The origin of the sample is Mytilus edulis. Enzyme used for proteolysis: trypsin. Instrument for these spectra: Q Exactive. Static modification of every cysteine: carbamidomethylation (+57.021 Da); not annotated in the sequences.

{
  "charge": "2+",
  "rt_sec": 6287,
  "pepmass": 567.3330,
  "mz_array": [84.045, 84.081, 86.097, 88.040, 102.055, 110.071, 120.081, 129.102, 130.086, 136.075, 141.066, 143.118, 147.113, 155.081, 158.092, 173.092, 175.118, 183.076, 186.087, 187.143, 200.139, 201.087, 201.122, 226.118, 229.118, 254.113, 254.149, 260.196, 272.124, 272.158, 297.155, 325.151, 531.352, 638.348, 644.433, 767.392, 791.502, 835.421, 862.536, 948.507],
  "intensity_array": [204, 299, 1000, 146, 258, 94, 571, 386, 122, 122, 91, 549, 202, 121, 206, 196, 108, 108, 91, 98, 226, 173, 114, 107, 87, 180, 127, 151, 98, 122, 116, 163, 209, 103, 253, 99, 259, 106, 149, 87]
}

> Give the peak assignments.
* 147.113 = y1
* 260.196 = y2
* 531.352 = y5
* 644.433 = y6
* 791.502 = y7
* 862.536 = y8
* 201.087 = b2
* 272.124 = b3
* 129.102 = y1-H2O
* 130.086 = y1-NH3
* 183.076 = b2-H2O
* 254.113 = b3-H2O
* 325.151 = b4-H2O
* 102.055 = a1
* 173.092 = a2
* 254.149 = internal-LTG-H2O
* 272.158 = internal-LTG
* 84.045 = Imm-E-H2O
* 84.081 = Imm-K-NH3
* 86.097 = Imm-L/I
* 120.081 = Imm-F

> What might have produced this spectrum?
#1 EAAAFLTGIIK (confidence 0.99)

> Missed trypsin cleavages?
None were missed.